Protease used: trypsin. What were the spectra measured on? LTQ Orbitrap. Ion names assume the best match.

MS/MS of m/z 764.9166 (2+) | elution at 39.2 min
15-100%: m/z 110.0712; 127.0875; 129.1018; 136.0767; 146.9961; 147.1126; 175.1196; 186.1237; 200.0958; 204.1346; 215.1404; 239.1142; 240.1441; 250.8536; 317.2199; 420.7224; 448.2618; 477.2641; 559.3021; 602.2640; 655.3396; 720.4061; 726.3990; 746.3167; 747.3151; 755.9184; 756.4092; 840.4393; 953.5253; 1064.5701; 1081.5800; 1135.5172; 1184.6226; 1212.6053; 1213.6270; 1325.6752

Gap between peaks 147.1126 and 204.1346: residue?
The gap comes to 57.0220. The residue that fits is glycine (G), residue mass 57.0215.

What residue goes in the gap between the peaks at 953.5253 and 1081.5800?
Gap 128.0547: glutamine (Q), residue mass 128.0586.

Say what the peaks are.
{"147.11": "y1", "204.13": "y2", "317.22": "y3", "448.26": "y4", "726.40": "b6", "840.44": "b7", "420.72": "b7(2+)", "953.53": "b8", "477.26": "b8(2+)", "1081.58": "b9", "1212.61": "b10", "129.10": "y1-18", "186.12": "y2-18", "1184.62": "a10", "755.92": "precursor-18(2+)", "756.41": "precursor-17(2+)"}

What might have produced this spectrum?
QREQIANLQMLGK [high]